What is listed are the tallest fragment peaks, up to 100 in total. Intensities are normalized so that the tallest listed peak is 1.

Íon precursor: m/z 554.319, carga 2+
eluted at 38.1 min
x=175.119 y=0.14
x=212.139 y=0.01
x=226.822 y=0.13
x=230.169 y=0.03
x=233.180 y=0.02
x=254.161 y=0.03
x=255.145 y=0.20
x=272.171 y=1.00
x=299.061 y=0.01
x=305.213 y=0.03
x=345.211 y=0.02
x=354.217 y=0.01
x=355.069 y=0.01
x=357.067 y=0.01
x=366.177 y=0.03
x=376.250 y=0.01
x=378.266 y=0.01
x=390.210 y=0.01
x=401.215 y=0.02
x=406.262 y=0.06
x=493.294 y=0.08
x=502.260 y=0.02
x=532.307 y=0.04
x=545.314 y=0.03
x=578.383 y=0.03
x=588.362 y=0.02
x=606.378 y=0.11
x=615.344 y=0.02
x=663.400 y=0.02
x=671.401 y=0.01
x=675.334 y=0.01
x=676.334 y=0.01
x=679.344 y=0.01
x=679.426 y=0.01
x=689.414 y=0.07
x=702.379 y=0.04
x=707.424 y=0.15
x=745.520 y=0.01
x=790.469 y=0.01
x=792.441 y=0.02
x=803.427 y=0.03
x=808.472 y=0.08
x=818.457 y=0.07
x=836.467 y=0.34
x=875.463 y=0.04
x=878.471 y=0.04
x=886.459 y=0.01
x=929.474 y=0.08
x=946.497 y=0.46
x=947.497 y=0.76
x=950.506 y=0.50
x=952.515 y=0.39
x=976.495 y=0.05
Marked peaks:
  175.119 y1
  272.171 y2
  401.215 y3
  502.260 y4
  615.344 y5
  702.379 y6
  406.262 b1
  493.294 b2
  606.378 b3
  707.424 b4
  836.467 b5
  254.161 y2-H2O
  255.145 y2-NH3
  588.362 b3-H2O
  689.414 b4-H2O
  818.457 b5-H2O
  378.266 a1
  578.383 a3
  679.426 a4
  808.472 a5
  545.314 precursor-H2O(2+)
  305.213 tag ion
Likeliest peptide: (tmtpro)-TSLTEPR (confident, 99%)
Modifications: a TMTpro tag on the N-terminus
Share of listed intensity explained: 48%
Bond coverage: 6 of 6
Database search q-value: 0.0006
Taxon: Bdellovibrio bacteriovorus
Precursor neutral mass: 1106.623 Da
Order taken from the database: none

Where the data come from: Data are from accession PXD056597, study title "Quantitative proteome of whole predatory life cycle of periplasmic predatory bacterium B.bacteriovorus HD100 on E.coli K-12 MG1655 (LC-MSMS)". The material is from Bdellovibrio bacteriovorus HD100. Conditions of this sample: strain: HD100 and K-12 MG1655; material: cell pellet; genotype: wild type; medium: Ca/HEPES buffer. The protein sample was treated with trypsin for digestion. The measurements were made on Orbitrap Fusion Lumos.